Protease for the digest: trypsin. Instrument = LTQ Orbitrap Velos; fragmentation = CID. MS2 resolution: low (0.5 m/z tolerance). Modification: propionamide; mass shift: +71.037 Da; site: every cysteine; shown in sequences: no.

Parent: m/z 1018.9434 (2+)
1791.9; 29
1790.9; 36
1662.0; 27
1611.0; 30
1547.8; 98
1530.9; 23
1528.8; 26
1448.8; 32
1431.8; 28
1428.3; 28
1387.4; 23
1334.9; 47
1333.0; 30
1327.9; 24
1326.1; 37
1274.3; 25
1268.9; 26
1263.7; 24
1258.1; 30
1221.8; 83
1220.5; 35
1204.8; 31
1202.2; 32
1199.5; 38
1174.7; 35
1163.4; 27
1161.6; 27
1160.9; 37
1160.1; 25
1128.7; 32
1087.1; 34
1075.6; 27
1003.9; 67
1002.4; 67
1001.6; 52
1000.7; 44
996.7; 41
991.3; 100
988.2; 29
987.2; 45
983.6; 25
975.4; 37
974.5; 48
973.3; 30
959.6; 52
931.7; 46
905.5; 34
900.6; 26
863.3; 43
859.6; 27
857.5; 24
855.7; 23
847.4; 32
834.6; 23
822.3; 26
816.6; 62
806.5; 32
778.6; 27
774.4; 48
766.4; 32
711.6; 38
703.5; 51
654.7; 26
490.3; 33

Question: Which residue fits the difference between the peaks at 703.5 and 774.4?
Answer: That is a gap of 70.9, so it matches alanine (A) (residue mass 71.0).

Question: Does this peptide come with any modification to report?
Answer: Yes. Mods: oxidation on M8.

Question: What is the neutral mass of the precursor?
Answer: With 1.00728 as the proton mass, (m/z − 1.00728) × 2 = 2035.872 Da.

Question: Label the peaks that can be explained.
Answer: y4 at 490.3, y6 at 703.5, y7 at 774.4, b6 at 816.6, b7 at 931.7, y9 at 959.6, b9-H2O at 1174.7, y11 at 1221.8, b10 at 1263.7, b11 at 1334.9, b12-NH3 at 1431.8, b12 at 1448.8, b13-NH3 at 1530.9, y13 or b13 at 1547.8, y14 at 1662.0, b15 at 1790.9, b15+i at 1791.9

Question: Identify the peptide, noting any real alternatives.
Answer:
1) VYINYYDM[+15.9949]NAANVGWNN (confidence 0.99)

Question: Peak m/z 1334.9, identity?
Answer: The ion b11 gives the peak at m/z 1334.9; it corresponds to the first 11 residues (VYINYYDMNAA), charge 1+.

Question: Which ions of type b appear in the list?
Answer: b6, b7, b10, b11, b12 and b15.

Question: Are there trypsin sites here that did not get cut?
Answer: Missed sites: 0.

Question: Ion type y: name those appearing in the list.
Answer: y4, y6, y7, y9, y11 and y14.